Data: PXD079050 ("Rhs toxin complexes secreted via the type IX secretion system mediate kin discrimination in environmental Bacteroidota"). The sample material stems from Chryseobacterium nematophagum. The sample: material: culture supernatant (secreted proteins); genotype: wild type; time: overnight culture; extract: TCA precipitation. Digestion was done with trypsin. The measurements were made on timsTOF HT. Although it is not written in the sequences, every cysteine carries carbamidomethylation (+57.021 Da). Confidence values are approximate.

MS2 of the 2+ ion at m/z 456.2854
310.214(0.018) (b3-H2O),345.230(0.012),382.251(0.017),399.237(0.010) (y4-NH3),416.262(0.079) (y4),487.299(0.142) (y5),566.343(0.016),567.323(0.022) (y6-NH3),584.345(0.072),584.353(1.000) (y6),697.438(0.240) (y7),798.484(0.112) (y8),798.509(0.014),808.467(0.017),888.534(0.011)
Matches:
1. LTLPAAGLR (confidence 99%)
PTMs: none
Theoretical neutral mass: 910.5600 Da
Intensity explained: 91%
Bond coverage: 5 of 8
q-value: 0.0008
Species: Chryseobacterium nematophagum
Measured neutral mass: 910.556 Da